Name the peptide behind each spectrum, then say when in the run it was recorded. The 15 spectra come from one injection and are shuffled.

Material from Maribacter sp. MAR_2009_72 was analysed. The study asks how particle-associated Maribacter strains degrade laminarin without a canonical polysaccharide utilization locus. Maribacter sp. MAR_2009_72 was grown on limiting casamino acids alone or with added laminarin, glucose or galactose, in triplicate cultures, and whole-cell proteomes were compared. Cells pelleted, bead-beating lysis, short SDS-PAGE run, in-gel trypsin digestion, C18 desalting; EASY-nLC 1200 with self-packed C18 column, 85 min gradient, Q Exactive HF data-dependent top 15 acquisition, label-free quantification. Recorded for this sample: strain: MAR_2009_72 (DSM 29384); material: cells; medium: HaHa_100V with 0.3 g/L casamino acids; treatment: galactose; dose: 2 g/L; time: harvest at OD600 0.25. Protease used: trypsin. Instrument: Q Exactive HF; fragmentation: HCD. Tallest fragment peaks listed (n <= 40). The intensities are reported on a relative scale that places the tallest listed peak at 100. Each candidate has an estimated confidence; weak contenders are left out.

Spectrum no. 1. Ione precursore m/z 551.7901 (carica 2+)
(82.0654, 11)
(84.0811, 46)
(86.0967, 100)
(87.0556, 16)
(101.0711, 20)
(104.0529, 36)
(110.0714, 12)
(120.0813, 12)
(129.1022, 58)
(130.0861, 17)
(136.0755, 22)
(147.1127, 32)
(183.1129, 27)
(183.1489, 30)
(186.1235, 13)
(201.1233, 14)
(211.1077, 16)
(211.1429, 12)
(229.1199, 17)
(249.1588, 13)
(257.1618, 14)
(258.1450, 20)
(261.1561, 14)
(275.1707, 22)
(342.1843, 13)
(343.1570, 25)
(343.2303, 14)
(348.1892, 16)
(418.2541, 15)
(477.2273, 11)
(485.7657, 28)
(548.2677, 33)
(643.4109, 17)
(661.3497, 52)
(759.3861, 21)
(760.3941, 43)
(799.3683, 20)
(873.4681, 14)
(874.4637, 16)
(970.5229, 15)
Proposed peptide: LDNVLAESNK
How sure: 99%
Peak annotations:
mz,ion
84.0811,immonium K-NH3
86.0967,immonium L/I
87.0556,immonium N
129.1022,y_1-H2O
130.0861,y_1-NH3
147.1127,y_1
201.1233,a_2
211.1077,b_2-H2O
229.1199,b_2
261.1561,y_2
343.1570,b_3
348.1892,y_3
477.2273,y_4
548.2677,y_5
661.3497,y_6
874.4637,y_8
RT (min): 33.6

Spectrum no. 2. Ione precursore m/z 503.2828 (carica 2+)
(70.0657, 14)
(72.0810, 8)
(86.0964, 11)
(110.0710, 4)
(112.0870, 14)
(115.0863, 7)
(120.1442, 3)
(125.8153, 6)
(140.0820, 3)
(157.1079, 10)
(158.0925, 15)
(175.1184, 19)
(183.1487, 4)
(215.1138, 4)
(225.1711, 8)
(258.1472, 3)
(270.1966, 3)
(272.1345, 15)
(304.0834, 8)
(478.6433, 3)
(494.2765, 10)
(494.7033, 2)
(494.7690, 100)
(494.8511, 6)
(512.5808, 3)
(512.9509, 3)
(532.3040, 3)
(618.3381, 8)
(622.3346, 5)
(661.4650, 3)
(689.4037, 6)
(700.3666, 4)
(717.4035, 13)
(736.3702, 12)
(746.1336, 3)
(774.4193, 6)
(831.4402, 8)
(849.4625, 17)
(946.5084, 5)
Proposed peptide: RINFSVGGR
How sure: 99%
Peak annotations:
mz,ion
72.0810,immonium V
86.0964,immonium L/I
112.0870,immonium R-NH3
157.1079,y_1-H2O
158.0925,y_1-NH3
175.1184,y_1
215.1138,y_2-NH3
270.1966,b_2
272.1345,y_3-NH3
494.2765,p-H2O²⁺
494.7690,p-NH3²⁺
618.3381,b_5
622.3346,y_6
689.4037,a_6
700.3666,b_6-NH3
717.4035,b_6
736.3702,y_7
774.4193,b_7
831.4402,b_8
849.4625,y_8
RT (min): 27.7

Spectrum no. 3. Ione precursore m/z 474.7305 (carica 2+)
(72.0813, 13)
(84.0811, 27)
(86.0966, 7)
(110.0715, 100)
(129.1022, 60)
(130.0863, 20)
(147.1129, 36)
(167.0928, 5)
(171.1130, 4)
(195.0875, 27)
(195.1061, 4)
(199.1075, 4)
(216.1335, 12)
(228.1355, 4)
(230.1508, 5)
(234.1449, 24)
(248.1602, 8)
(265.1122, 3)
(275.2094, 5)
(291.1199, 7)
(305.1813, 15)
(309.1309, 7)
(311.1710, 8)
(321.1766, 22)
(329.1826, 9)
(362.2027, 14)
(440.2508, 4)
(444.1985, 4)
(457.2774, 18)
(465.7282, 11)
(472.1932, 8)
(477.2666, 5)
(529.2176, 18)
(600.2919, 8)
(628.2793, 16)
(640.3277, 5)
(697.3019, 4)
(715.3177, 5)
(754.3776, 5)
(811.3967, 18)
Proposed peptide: HGNYGVSSK
How sure: 99%
Peak annotations:
mz,ion
72.0813,immonium V
84.0811,immonium K-NH3
110.0715,immonium H
129.1022,y_1-H2O
130.0863,y_1-NH3
147.1129,y_1
167.0928,a_2
195.0875,b_2
216.1335,y_2-H2O
234.1449,y_2
265.1122,b_5²⁺
291.1199,b_3-H2O
309.1309,b_3
321.1766,y_3
444.1985,a_4
465.7282,p-H2O²⁺
472.1932,b_4
477.2666,y_5
529.2176,b_5
600.2919,a_6
628.2793,b_6
640.3277,y_6
697.3019,b_7-H2O
715.3177,b_7
754.3776,y_7
811.3967,y_8
RT (min): 9.3

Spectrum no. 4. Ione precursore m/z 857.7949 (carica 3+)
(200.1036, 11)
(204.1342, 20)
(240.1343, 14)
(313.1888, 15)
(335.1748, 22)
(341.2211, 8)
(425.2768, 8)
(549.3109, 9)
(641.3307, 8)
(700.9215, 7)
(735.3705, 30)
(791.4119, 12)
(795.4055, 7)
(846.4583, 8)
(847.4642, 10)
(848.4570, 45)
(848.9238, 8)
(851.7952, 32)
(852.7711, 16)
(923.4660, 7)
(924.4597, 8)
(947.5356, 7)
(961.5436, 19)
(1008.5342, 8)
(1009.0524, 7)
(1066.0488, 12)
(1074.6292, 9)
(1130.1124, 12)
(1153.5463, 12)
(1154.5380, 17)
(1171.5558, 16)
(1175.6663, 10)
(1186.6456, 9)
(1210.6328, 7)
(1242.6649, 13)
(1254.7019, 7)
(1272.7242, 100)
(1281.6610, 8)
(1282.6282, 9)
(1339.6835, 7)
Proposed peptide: QALKDANAETEKPTLIIGETIMGK
How sure: 99%
Peak annotations:
mz,ion
200.1036,b_2
204.1342,y_2
313.1888,b_3
335.1748,y_3
425.2768,internal PTLI
549.3109,y_5
641.3307,b_12-H2O²⁺
700.9215,y_13²⁺
735.3705,y_7
795.4055,b_8-NH3
848.4570,y_8
851.7952,p-H2O³⁺
923.4660,b_9-H2O
924.4597,b_9-NH3
947.5356,b_18²⁺
961.5436,y_9
1008.5342,y_19²⁺
1066.0488,y_20²⁺
1074.6292,y_10
1130.1124,y_21²⁺
1153.5463,b_11-H2O
1154.5380,b_11-NH3
1171.5558,b_11
1175.6663,y_11
1186.6456,y_22²⁺
1254.7019,y_12-H2O
1272.7242,y_12
1281.6610,b_12-H2O
1282.6282,b_12-NH3
RT (min): 53.4

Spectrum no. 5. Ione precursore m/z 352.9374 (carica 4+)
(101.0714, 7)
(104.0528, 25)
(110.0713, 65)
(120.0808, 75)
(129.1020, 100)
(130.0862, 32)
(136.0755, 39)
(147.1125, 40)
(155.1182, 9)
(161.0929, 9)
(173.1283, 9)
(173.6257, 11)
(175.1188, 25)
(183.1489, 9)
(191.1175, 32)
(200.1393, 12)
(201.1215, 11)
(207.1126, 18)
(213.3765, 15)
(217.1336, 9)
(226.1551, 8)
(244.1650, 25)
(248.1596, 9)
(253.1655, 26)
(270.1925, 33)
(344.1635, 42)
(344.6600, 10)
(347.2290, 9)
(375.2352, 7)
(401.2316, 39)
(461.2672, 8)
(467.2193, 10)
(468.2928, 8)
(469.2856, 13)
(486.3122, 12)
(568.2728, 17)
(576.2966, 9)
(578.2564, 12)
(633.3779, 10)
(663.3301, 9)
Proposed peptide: LRMPFTSDDAKK
How sure: 99%
Peak annotations:
mz,ion
104.0528,immonium M
120.0808,immonium F
129.1020,y_1-H2O
130.0862,y_1-NH3
147.1125,y_1
173.6257,y_3²⁺
201.1215,b_3²⁺
253.1655,b_2-NH3
270.1925,b_2
401.2316,b_3
461.2672,y_4
576.2966,y_5
663.3301,y_6
RT (min): 34.2

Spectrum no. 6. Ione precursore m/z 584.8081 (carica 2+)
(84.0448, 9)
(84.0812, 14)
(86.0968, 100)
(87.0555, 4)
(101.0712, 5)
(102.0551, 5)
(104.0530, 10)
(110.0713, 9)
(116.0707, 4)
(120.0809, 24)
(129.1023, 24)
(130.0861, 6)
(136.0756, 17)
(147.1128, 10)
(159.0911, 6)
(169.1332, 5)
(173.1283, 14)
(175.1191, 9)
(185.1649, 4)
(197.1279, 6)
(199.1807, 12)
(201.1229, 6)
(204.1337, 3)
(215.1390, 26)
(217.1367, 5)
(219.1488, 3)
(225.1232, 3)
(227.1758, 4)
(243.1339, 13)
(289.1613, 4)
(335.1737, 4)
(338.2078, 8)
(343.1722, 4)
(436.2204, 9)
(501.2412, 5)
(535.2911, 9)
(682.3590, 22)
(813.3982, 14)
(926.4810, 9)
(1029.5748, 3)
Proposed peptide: ELLMFVTGMK
How sure: 99%
Peak annotations:
mz,ion
84.0448,immonium E-H2O
84.0812,immonium K-NH3
86.0968,immonium L/I
102.0551,a_1
104.0530,immonium M
120.0809,immonium F
129.1023,y_1-H2O
130.0861,y_1-NH3
147.1128,y_1
173.1283,internal VT-CO
199.1807,internal LL-CO
201.1229,internal VT
215.1390,a_2
225.1232,b_2-H2O
227.1758,internal LL
243.1339,b_2
335.1737,y_3
338.2078,b_3-H2O
436.2204,y_4
535.2911,y_5
682.3590,y_6
813.3982,y_7
926.4810,y_8
RT (min): 68.0

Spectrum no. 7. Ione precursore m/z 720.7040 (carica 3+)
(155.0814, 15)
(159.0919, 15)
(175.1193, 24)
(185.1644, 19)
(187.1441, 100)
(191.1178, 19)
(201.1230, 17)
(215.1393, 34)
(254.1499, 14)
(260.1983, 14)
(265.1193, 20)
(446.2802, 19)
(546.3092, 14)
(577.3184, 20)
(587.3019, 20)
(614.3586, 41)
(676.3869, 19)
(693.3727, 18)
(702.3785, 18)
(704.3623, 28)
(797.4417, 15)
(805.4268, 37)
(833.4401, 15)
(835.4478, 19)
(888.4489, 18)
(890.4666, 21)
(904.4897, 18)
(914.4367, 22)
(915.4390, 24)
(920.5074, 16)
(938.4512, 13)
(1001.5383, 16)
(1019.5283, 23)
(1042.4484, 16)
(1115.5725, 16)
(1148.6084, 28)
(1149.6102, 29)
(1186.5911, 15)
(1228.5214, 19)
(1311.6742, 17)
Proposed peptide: TIEKDPLTNEDVEVMWIK
How sure: 99%
Peak annotations:
mz,ion
159.0919,immonium W
187.1441,a_2
215.1393,b_2
260.1983,y_2
446.2802,y_3
577.3184,y_4
587.3019,b_5
676.3869,y_5
797.4417,b_7
805.4268,y_6
904.4897,y_7
1019.5283,y_8
RT (min): 63.2

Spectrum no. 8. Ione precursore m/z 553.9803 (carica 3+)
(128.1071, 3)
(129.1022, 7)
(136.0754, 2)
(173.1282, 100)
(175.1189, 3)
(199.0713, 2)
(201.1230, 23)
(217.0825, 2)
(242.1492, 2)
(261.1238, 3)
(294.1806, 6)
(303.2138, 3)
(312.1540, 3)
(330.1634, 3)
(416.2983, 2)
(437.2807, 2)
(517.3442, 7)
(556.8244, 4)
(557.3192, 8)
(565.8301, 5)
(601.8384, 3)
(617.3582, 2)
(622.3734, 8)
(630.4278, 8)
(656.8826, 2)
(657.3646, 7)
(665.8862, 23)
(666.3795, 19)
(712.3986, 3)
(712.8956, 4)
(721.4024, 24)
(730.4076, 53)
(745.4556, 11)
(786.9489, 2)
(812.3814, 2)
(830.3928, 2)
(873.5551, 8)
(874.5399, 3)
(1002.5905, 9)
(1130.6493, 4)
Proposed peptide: SLESLQEKDLTIRK
How sure: 99%
Peak annotations:
mz,ion
129.1022,y_1-H2O
173.1282,a_2
199.0713,internal ES-H2O
201.1230,b_2
217.0825,internal ES
242.1492,internal LQ
303.2138,y_2
312.1540,b_3-H2O
330.1634,b_3
416.2983,y_3
437.2807,y_7²⁺
517.3442,y_4
556.8244,y_9-H2O²⁺
557.3192,y_9-NH3²⁺
565.8301,y_9²⁺
622.3734,y_10²⁺
630.4278,y_5
656.8826,y_11-H2O²⁺
665.8862,y_11²⁺
721.4024,y_12-H2O²⁺
730.4076,y_12²⁺
745.4556,y_6
786.9489,y_13²⁺
873.5551,y_7
1002.5905,y_8
1130.6493,y_9
RT (min): 35.4

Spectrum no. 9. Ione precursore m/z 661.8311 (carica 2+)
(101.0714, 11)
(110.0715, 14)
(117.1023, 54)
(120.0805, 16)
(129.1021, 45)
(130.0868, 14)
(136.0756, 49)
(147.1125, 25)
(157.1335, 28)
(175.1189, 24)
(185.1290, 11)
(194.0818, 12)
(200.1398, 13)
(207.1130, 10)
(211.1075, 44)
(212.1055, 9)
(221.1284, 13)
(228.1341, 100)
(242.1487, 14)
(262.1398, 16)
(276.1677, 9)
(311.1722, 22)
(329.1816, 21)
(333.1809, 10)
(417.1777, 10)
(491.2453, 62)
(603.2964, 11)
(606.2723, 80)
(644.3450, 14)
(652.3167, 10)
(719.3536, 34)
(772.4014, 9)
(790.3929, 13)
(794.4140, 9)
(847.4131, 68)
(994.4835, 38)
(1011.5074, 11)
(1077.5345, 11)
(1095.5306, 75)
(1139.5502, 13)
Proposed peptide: VQTFGALDGTADK
How sure: 99%
Peak annotations:
mz,ion
101.0714,immonium Q
120.0805,immonium F
129.1021,y_1-H2O
130.0868,y_1-NH3
147.1125,y_1
157.1335,internal AL-CO
185.1290,internal AL
200.1398,a_2
211.1075,b_2-NH3
228.1341,b_2
242.1487,internal GAL
262.1398,y_2
311.1722,b_3-H2O
329.1816,b_3
491.2453,y_5
603.2964,y_12-H2O²⁺
606.2723,y_6
719.3536,y_7
790.3929,y_8
847.4131,y_9
994.4835,y_10
1095.5306,y_11
RT (min): 41.2

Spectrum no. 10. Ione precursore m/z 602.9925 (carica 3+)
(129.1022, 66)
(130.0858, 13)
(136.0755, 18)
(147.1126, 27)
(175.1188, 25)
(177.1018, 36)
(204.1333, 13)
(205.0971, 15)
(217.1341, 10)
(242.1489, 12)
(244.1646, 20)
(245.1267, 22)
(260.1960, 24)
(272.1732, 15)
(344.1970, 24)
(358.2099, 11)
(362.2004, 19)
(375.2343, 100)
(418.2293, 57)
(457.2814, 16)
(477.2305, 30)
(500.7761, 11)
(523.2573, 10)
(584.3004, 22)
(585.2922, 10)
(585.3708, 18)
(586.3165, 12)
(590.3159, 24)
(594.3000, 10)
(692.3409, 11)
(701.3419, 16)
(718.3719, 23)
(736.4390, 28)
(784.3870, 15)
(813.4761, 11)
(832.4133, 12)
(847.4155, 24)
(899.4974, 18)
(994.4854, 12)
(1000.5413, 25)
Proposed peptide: KKPTLSGTFEQIDGTGK
How sure: 99%
Peak annotations:
mz,ion
129.1022,b_2²⁺
130.0858,y_1-NH3
147.1126,y_1
204.1333,y_2
344.1970,y_4-H2O
362.2004,y_4
477.2305,y_5
590.3159,y_6
701.3419,y_7-NH3
718.3719,y_7
813.4761,b_8
847.4155,y_8
994.4854,y_9
RT (min): 33.9

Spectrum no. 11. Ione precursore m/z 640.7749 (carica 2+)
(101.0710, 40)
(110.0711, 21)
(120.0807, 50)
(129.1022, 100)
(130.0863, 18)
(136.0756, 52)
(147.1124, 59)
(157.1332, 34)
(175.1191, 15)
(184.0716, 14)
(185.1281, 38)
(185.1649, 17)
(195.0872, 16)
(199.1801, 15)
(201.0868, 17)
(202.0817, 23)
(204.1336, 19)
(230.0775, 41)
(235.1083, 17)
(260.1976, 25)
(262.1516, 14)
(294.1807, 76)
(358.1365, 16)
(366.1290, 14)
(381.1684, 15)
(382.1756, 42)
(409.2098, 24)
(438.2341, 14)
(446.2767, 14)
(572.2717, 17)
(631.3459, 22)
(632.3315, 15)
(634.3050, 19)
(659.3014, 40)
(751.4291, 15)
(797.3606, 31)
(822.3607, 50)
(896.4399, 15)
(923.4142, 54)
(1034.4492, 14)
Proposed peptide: NDQTYSYDFK
How sure: 99%
Peak annotations:
mz,ion
101.0710,immonium Q
120.0807,immonium F
129.1022,y_1-H2O
130.0863,y_1-NH3
136.0756,immonium Y
147.1124,y_1
202.0817,a_2
230.0775,b_2
294.1807,y_2
358.1365,b_3
366.1290,internal SYD
409.2098,y_3
572.2717,y_4
659.3014,y_5
822.3607,y_6
923.4142,y_7
1034.4492,y_8-NH3
RT (min): 39.8

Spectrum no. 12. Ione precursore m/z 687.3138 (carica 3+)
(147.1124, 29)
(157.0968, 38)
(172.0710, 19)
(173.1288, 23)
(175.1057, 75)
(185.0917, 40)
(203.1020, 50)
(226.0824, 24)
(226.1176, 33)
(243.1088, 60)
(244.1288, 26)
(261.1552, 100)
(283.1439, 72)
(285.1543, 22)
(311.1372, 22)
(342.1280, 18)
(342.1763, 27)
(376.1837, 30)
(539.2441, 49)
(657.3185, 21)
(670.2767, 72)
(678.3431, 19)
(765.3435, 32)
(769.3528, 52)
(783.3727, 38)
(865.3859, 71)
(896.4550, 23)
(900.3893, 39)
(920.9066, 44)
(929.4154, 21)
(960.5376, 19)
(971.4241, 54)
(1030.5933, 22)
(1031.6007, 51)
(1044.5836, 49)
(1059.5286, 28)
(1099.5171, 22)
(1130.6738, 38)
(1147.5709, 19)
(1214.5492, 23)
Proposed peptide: TTQGETEVDKAMVMYDNK
How sure: 99%
Peak annotations:
mz,ion
147.1124,y_1
175.1057,a_2
185.0917,b_2-H2O
203.1020,b_2
244.1288,y_2-NH3
261.1552,y_2
376.1837,y_3
539.2441,y_4
657.3185,y_11²⁺
670.2767,y_5
769.3528,y_6
865.3859,y_15²⁺
900.3893,y_7
920.9066,y_16-NH3²⁺
929.4154,y_16²⁺
971.4241,y_8
1099.5171,y_9
1214.5492,y_10
RT (min): 45.2

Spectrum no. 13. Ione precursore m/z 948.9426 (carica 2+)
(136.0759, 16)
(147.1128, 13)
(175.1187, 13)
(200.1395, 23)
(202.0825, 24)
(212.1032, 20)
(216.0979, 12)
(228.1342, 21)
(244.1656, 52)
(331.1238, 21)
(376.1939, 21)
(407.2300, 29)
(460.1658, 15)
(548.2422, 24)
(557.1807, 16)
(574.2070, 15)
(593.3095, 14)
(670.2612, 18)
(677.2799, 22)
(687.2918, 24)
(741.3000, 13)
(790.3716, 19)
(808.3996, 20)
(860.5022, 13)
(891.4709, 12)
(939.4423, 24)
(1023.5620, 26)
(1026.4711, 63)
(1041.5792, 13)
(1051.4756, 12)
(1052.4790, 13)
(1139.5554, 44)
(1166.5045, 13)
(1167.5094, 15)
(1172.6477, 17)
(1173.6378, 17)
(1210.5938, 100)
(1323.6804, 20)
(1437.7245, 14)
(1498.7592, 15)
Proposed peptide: NSEENIALSMSQWYPK
How sure: 99%
Peak annotations:
mz,ion
136.0759,immonium Y
147.1128,y_1
200.1395,internal NI-CO
202.0825,b_2
216.0979,internal SQ
228.1342,internal NI
244.1656,y_2
331.1238,b_3
407.2300,y_3
460.1658,b_4
557.1807,b_5-NH3
574.2070,b_5
593.3095,y_4
670.2612,b_6-NH3
687.2918,b_6
741.3000,b_7-NH3
808.3996,y_6
939.4423,y_7
1026.4711,y_8
1139.5554,y_9
1210.5938,y_10
1323.6804,y_11
1437.7245,y_12
RT (min): 65.8

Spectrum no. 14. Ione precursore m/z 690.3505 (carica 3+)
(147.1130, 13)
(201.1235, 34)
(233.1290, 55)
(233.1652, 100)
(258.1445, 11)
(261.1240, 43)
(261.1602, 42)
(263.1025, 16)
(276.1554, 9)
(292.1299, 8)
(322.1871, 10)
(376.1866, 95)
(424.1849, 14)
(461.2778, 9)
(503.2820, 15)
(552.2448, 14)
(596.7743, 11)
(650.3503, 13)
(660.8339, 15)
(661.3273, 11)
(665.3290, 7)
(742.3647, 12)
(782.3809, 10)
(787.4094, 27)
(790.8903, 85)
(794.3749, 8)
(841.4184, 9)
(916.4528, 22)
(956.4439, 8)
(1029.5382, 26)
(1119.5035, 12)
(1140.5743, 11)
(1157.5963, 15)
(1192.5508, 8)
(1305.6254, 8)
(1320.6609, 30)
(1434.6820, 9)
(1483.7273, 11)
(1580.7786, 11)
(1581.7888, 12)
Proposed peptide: LFDIPYYQLEHFNLEK
How sure: 99%
Peak annotations:
mz,ion
147.1130,y_1
233.1290,internal PY-CO
233.1652,a_2
258.1445,y_2-H2O
261.1240,internal PY
261.1602,b_2
263.1025,internal FD
276.1554,y_2
292.1299,internal YQ
376.1866,b_3
424.1849,internal PYY
503.2820,y_4
552.2448,internal PYYQ
650.3503,y_5
660.8339,y_10²⁺
665.3290,internal PYYQL
742.3647,y_11²⁺
782.3809,y_12-NH3²⁺
787.4094,y_6
790.8903,y_12²⁺
794.3749,internal PYYQLE
916.4528,y_7
1029.5382,y_8
1140.5743,y_9-NH3
1157.5963,y_9
1320.6609,y_10
1483.7273,y_11
1580.7786,y_12
1581.7888,y_12 M+1
RT (min): 73.4

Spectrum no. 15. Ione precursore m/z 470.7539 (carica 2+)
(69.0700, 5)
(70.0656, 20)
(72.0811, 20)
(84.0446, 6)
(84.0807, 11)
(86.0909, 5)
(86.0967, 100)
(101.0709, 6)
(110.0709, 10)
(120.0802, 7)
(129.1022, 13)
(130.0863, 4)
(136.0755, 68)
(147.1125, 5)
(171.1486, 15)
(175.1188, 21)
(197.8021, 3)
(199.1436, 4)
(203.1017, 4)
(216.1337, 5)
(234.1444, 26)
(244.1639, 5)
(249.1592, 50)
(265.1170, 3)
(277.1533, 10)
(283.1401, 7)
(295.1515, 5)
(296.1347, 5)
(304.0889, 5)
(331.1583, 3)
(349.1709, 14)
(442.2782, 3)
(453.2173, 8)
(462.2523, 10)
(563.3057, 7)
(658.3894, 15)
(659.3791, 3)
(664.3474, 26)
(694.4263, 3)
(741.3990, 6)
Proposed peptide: IYTTIDSK
How sure: 99%
Peak annotations:
mz,ion
84.0807,immonium K-NH3
86.0967,immonium L/I
129.1022,y_1-H2O
130.0863,y_1-NH3
136.0755,immonium Y
147.1125,y_1
203.1017,internal TT
216.1337,y_2-H2O
234.1444,y_2
249.1592,a_2
265.1170,internal YT
277.1533,b_2
331.1583,y_3-H2O
349.1709,y_3
462.2523,y_4
563.3057,y_5
664.3474,y_6
RT (min): 26.2